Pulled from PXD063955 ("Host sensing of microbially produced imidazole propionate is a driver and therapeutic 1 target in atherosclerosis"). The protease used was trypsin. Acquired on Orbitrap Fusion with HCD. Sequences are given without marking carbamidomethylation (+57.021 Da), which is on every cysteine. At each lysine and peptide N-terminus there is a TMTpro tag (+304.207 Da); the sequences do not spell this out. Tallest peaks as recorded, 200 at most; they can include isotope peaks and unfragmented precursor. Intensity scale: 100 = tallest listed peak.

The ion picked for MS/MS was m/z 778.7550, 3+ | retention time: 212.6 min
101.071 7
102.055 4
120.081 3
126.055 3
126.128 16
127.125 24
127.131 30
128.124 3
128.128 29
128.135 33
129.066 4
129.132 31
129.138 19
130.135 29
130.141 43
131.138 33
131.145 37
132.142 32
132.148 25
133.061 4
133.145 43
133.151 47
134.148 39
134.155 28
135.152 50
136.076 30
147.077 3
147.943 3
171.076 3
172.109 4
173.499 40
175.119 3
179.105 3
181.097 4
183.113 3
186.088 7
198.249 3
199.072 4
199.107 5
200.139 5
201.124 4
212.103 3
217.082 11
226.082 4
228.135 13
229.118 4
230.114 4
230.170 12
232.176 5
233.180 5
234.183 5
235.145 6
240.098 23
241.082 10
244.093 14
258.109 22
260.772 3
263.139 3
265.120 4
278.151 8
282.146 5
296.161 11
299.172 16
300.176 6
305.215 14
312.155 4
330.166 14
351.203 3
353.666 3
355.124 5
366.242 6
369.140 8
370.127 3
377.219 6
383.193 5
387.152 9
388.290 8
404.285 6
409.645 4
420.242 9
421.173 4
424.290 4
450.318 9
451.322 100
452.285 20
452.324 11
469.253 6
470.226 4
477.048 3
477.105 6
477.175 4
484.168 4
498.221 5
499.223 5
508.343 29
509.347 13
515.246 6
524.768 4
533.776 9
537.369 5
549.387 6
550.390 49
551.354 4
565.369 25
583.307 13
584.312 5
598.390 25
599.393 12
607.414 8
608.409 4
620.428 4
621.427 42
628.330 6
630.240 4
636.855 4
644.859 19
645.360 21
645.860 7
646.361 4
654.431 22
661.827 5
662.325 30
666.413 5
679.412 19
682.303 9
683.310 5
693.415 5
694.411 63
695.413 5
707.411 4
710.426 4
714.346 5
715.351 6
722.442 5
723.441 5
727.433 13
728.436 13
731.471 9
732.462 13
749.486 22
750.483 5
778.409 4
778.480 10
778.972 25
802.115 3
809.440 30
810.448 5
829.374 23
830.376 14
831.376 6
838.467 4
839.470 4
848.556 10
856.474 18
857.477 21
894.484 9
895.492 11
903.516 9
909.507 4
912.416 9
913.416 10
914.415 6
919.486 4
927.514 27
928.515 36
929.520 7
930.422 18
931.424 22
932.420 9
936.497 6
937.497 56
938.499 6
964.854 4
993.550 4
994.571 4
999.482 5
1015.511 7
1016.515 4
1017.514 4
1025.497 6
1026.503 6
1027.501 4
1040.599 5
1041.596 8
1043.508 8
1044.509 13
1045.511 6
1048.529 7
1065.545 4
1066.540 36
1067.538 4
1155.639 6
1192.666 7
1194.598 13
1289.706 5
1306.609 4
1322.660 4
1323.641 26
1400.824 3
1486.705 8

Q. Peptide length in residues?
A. It contains 14 residues.

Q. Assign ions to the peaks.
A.
451.322 → y1
550.390 → y2
621.427 → y3
749.486 → y4
848.556 → y5
628.330 → y13+++
452.285 → b1
565.369 → b2
694.411 → b3
809.440 → b4
937.497 → b5
1066.540 → b6
1194.598 → b7
1323.641 → b8
1486.705 → b9
731.471 → y4-H2O
732.462 → y4-NH3
919.486 → b5-H2O
1048.529 → b6-H2O
1306.609 → b8-NH3
424.290 → a1
537.369 → a2
666.413 → a3
909.507 → a5
299.172 → VQA internal
369.140 → EQE-H2O internal
387.152 → EQE internal
421.173 → QEY internal
101.071 → Q immonium
102.055 → E immonium
120.081 → F immonium
136.076 → Y immonium
305.215 → tag ion
126.128 → reporter
127.125 → reporter
127.131 → reporter
128.124 → reporter
128.128 → reporter
128.135 → reporter
129.132 → reporter
129.138 → reporter
130.135 → reporter
130.141 → reporter
131.138 → reporter
131.145 → reporter
132.142 → reporter
132.148 → reporter
133.145 → reporter
133.151 → reporter
134.148 → reporter
134.155 → reporter
135.152 → reporter
300.176 → VQA internal 13C
452.324 → y1 13C
695.413 → b3 13C
750.483 → y4 13C
810.448 → b4 13C
938.499 → b5 13C
1067.538 → b6 13C

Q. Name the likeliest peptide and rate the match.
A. FLEN(deam)QEQEYVQAVK
Assignment confidence: near certain
Other possibilities: none